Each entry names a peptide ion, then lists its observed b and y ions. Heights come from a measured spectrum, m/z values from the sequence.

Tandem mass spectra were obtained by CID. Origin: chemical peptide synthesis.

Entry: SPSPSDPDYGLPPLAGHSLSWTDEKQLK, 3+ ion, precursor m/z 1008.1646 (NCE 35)
369.177 2 b4
388.255 2 y3
516.350 3 y4
524.277 1 y8^2
571.236 19 b6
645.393 7 y5
667.851 3 y11^2
668.289 2 b7
736.381 4 y12^2
760.420 4 y6
764.891 4 y13^2
783.316 7 b8
800.410 13 y14^2
844.899 7 b17^2
856.952 5 y15^2
861.468 9 y7
888.415 5 b18^2
944.957 18 b19^2
946.379 11 b9
954.005 63 y17^2
988.473 9 b20^2
1039.057 13 y19^2
1047.547 4 y8
1081.513 8 b21^2
1116.484 10 b11
1120.589 27 y20^2
1132.037 3 b22^2
1134.579 7 y9
1178.103 6 y21^2
1189.550 24 b23^2
1213.537 4 b12
1226.629 100 y22^2
1247.663 7 y10
1254.072 3 b24^2
1284.142 9 y23^2
1310.590 2 b13
1318.119 7 b25^2
1327.658 6 y24^2
1334.695 9 y11
1376.185 23 y25^2
1382.148 2 b26^2
1419.701 6 y26^2
1438.691 3 b27^2
1471.754 2 y12
1494.711 1 b15
1528.775 3 y13
1599.812 4 y14

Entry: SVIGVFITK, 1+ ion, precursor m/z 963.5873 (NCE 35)
300.192 1 b3
357.213 7 b4
361.245 19 y3
456.282 17 b5
508.313 100 y4
603.350 40 b6
607.381 16 y5
664.403 65 y6
716.434 24 b7
777.487 75 y7
817.482 17 b8
876.555 3 y8

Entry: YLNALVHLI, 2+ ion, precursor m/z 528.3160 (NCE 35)
245.186 4 y2
277.155 31 b2
382.245 33 y3
390.242 2 y7^2
391.198 13 b3
406.227 4 b7^2
446.784 2 y8^2
462.235 25 b4
481.313 36 y4
575.319 15 b5
594.397 28 y5
665.434 21 y6
674.387 13 b6
779.477 100 y7
811.446 10 b7
892.561 3 y8
924.530 6 b8

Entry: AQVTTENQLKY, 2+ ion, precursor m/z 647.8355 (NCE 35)
200.103 24 b2
299.171 26 b3
310.176 4 y2
400.219 15 b4
423.260 27 y3
448.230 2 y7^2
498.753 16 y8^2
501.267 16 b5
548.288 16 y9^2
551.319 14 y4
612.317 20 y10^2
630.309 100 b6
665.362 14 y5
744.352 6 b7
794.404 14 y6
872.411 21 b8
895.452 22 y7
985.495 9 b9
996.500 61 y8
1095.568 31 y9